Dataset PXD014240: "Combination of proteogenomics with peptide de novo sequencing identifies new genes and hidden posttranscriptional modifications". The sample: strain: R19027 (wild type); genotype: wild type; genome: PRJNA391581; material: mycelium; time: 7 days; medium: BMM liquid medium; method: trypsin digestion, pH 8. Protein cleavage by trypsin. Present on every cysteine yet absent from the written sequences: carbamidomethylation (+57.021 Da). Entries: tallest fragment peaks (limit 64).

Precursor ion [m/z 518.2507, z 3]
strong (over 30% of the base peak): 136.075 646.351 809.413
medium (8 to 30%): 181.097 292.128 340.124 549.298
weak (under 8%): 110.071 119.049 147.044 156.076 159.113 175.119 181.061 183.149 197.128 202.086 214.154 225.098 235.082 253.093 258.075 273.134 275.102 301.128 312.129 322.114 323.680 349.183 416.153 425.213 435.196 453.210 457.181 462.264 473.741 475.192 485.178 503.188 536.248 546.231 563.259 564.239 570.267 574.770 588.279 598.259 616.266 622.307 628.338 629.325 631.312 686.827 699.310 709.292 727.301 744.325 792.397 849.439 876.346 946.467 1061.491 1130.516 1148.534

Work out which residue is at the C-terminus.
R, that is, arginine.

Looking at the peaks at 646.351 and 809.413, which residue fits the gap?
The gap equals 163.062 and corresponds to tyrosine (Y), which has a residue mass of 163.063.

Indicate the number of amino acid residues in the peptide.
13 residues.

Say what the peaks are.
y1 175.119 | y3 349.183 | y4 462.264 | y5 549.298 | y6 646.351 | y6++ 323.680 | y7 809.413 | y8 946.467 | y8++ 473.741 | y9 1061.491 | y10 1148.534 | y10++ 574.770 | y11++ 631.312 | b2 292.128 | b6 744.325 | y6-H2O 628.338 | y6-NH3 629.325 | y10-H2O 1130.516 | y11-H2O++ 622.307 | y12-NH3++ 686.827 | b2-NH3 275.102 | b6-NH3 727.301 | int(N(deam)H-CO) 225.098 | int(N(deam)H) 253.093 | int(HY-CO) 273.134 | int(HY) 301.128 | int(SN(deam)H-H2O) 322.114 | int(SN(deam)H) 340.124 | int(N(deam)HY) 416.153 | int(ISN(deam)H) 453.210 | int(SN(deam)HY) 503.188 | immonium H 110.071 | immonium Y 136.075

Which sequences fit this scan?
  YQISN(deam)HYPSLSSR (secure, 98%)

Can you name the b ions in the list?
b2 and b6.

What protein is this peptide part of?
alpha-glucosidase (SMACR_08660, A0A8S8ZKC9), residues 489 to 501.

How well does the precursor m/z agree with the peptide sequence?
With a calculated m/z of 518.2512, the error comes to -1.0 ppm.